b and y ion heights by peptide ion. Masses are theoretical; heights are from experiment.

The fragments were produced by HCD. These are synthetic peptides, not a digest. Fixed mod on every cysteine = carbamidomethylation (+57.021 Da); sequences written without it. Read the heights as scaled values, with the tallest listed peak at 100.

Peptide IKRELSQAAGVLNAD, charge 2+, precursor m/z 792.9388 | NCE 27
134.04; 2.0 y1,
205.08; 11.5 y2,
242.19; 2.7 b2,
319.12; 28.0 y3,
398.29; 3.8 b3,
432.21; 31.7 y4,
463.77; 3.9 b8++,
499.29; 9.2 b9++,
527.33; 3.1 b4,
527.80; 49.3 b10++,
531.28; 2.9 y5,
577.34; 100.0 b11++,
588.30; 10.0 y6,
633.88; 63.3 b12++,
640.41; 14.4 b5,
659.34; 12.9 y7,
690.90; 86.7 b13++,
726.42; 95.1 b14++,
727.45; 4.4 b6,
730.37; 5.6 y8,
736.40; 4.1 y14++,
855.50; 15.3 b7,
858.43; 1.6 y9,
926.54; 24.6 b8,
945.46; 1.9 y10,
997.58; 37.1 b9,
1054.60; 18.6 b10,
1153.67; 57.5 b11,
1266.75; 31.7 b12,
1343.69; 5.1 y13,
1380.80; 3.2 b13

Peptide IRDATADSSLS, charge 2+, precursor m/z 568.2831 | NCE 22
106.05; 10.2 y1,
219.13; 53.5 y2,
270.19; 2.7 b2,
306.17; 7.4 y3,
372.19; 11.8 b7++,
385.22; 0.5 b3,
393.20; 7.8 y4,
415.70; 12.3 b8++,
456.26; 4.0 b4,
459.22; 54.4 b9++,
508.22; 4.0 y5,
511.74; 0.7 y10++,
515.76; 67.0 b10++,
557.30; 6.7 b5,
579.26; 2.5 y6,
628.34; 9.9 b6,
680.31; 1.2 y7,
743.37; 14.1 b7,
830.40; 14.0 b8,
866.37; 0.4 y9,
917.43; 100.0 b9,
1022.47; 0.5 y10,
1030.52; 9.5 b10

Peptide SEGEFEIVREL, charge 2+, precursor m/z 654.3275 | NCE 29
132.10; 2.6 y1,
217.08; 76.2 b2,
261.14; 1.6 y2,
274.10; 32.1 b3,
403.15; 25.6 b4,
417.25; 47.3 y3,
453.26; 5.2 y7++,
516.31; 56.2 y4,
524.26; 2.2 b9++,
546.29; 0.6 y9++,
550.21; 6.0 b5,
588.78; 2.6 b10++,
629.40; 59.9 y5,
679.26; 7.0 b6,
758.44; 71.4 y6,
792.34; 3.0 b7,
891.41; 1.0 b8,
905.51; 100.0 y7,
1034.55; 14.1 y8,
1047.51; 5.8 b9,
1091.57; 99.1 y9,
1176.55; 2.5 b10,
1220.62; 1.1 y10